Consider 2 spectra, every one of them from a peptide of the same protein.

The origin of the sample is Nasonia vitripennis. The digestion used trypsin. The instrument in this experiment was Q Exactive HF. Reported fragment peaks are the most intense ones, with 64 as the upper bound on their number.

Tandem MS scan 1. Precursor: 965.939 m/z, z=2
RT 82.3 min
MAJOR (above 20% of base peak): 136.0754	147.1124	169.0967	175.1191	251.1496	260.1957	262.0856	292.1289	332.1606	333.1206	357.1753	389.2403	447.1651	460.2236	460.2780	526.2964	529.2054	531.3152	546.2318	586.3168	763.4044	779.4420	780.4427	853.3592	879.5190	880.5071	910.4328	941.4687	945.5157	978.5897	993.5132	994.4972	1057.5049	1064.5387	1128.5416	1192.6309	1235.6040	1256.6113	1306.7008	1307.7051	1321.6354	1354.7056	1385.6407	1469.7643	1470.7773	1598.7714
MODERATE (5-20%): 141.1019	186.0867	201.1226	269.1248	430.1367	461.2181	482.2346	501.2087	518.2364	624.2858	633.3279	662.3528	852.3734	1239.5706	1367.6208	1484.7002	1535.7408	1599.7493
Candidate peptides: {"NAM[+15.9949]NVEQAFM[+15.9949]TMAAEIK": 0.99}
Identified fragments: 147.11: y1, 186.09: b2, 260.20: y2, 269.12: b3-CH4SO, 333.12: b3, 357.18: internal VEQ, 389.24: y3, 430.14: b4-NH3, 447.17: b4, 460.28: y4, 482.23: b5-CH4SO, 518.24: a5, 529.21: b5-NH3, 531.32: y5, 546.23: b5, 662.35: y6, 763.40: y7, 910.43: y8, 1057.50: y9, 1064.54: y10-CH4SO, 1128.54: y10, 1239.57: y11-NH3, 1256.61: y11, 1321.64: y12-CH4SO, 1367.62: y12-H2O, 1385.64: y12, 1484.70: y13, 1598.77: y14

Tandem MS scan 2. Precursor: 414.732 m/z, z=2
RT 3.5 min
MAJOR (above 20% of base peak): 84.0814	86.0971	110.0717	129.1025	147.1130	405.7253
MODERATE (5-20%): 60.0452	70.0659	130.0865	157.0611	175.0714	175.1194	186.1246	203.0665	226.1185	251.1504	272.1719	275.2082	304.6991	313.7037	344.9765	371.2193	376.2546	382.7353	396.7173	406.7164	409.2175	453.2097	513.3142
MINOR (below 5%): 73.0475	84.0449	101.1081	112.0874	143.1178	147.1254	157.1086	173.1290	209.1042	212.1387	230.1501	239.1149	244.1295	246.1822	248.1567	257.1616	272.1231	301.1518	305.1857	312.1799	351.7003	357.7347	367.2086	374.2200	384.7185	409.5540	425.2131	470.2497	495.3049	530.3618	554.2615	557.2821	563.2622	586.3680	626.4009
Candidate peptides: {"SDLHTKK": 0.99}
Identified fragments: 60.05: a1, 84.08: immonium K-NH3, 86.10: immonium L/I, 101.11: immonium K, 110.07: immonium H, 129.10: y1-H2O, 130.09: y1-NH3, 147.11: y1, 175.07: a2, 203.07: b2, 212.14: internal TK-H2O, 230.15: internal TK, 239.11: internal HT, 248.16: y4-H2O++, 251.15: internal LH, 257.16: y4++, 275.21: y2, 304.70: y5-H2O++, 305.19: y5-NH3++, 313.70: y5++, 367.21: internal HTK, 371.22: y6++, 376.25: y3, 405.73: prec-H2O++, 425.21: a4, 453.21: b4, 495.30: y4-H2O, 513.31: y4, 554.26: b5, 626.40: y5

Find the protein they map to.
Ras-related protein Rab-1A (100114465, A0A7M7GC71).

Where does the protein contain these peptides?
SDLHTKK (126-132), NAMNVEQAFMTMAAEIK (157-173).

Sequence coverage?
Sequence coverage is 11% (24 of 211 residues).